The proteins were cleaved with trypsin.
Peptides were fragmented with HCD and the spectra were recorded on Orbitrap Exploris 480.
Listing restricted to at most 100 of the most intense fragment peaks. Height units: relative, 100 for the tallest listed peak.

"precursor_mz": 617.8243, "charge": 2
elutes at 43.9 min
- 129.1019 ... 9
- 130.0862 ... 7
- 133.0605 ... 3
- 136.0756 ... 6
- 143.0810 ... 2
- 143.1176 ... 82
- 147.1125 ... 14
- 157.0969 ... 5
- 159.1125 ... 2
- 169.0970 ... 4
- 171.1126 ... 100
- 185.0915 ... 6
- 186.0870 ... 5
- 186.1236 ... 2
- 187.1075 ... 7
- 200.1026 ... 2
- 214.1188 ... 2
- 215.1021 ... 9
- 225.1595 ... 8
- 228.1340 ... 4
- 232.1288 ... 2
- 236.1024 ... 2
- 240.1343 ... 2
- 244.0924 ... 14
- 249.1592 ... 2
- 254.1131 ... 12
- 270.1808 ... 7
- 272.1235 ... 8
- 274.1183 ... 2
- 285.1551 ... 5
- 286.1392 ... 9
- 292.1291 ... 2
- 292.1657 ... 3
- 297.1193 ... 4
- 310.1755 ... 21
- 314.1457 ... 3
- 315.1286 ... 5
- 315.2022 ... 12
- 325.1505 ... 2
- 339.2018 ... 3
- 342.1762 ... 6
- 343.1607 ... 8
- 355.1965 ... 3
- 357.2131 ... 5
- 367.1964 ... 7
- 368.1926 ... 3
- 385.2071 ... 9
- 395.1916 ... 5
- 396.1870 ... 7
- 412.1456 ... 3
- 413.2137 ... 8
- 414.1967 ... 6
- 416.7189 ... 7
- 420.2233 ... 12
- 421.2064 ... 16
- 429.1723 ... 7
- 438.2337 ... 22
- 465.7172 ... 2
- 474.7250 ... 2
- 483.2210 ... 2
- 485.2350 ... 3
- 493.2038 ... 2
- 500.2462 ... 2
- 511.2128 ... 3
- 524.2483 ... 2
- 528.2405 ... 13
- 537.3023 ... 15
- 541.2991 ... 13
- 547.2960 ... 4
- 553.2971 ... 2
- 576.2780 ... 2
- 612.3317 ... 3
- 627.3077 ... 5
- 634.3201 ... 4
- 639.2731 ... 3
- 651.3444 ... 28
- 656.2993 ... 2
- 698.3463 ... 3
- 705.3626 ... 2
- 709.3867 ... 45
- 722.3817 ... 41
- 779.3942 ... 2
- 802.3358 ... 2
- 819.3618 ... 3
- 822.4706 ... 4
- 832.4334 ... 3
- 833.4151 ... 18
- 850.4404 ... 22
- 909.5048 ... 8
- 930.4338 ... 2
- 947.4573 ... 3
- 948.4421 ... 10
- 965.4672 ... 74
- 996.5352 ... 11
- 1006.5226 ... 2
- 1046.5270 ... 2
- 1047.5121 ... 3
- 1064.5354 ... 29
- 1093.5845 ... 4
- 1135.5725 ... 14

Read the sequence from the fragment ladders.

For the precursor at m/z 617.8243 in charge state 2+, the neutral mass is 1233.634 Da.

y-ion ladder, read starting at the C-terminus, from H2O plus a proton (19.018):
y1 147.1125: +128.0947 = K
y2 310.1755: +163.0630 = Y
y3 438.2337: +128.0582 = Q
y4 537.3023: +99.0686 = V
y5 651.3444: +114.0421 = N
y6 722.3817: +71.0373 = A
y7 850.4404: +128.0587 = Q
y8 965.4672: +115.0268 = D
y9 1064.5354: +99.0682 = V
y10 1135.5725: +71.0371 = A
What is left from the last y ion to MH+: 99.07 = V

b ions read from the N-terminal end; the starting point is a proton (1.007):
b2 171.1126: +170.1053 = possibly A + V, or G + L/I
b3 270.1808: +99.0682 = V
b4 385.2071: +115.0263 = D
b(n) 698.3463: +313.1392 = a stretch that the mass alone does not identify

The peptide that matches is VAVDQANVQYK, with a calculated mass of 1233.635 Da.

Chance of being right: 99%
Peak assignments:
147.1125	y1
310.1755	y2
438.2337	y3
537.3023	y4
651.3444	y5
722.3817	y6
850.4404	y7
965.4672	y8
1064.5354	y9
1135.5725	y10
171.1126	b2
270.1808	b3
385.2071	b4
698.3463	b7
129.1019	y1-18
130.0862	y1-17
292.1657	y2-18
420.2233	y3-18
421.2064	y3-17
634.3201	y5-17
705.3626	y6-17
833.4151	y7-17
947.4573	y8-18
948.4421	y8-17
474.7250	y8-17^2+
1046.5270	y9-18
1047.5121	y9-17
367.1964	b4-18
143.1176	a2
357.2131	a4
186.0870	int AN
186.1236	int NV-28
187.1075	int VD-28
200.1026	int QA
214.1188	int NV
215.1021	int VD
228.1340	int VQ
244.0924	int DQ
285.1551	int ANV
286.1392	int AVD
292.1291	int QY
314.1457	int QAN
315.1286	int DQA
342.1762	int NVQ
343.1607	int VDQ
413.2137	int QANV
429.1723	int DQAN
136.0756	Imm-Y
Another precursor seems to contribute: AAPSSLPAPEPAK, 2+, precursor 618.33. Ions: b2 143.0810, b3 240.1343, y3 315.2022, b5 414.1967, y5 541.2991, y6 612.3317, y7 709.3867, y8 822.4706, y9 909.5048, y10 996.5352, y11 1093.5845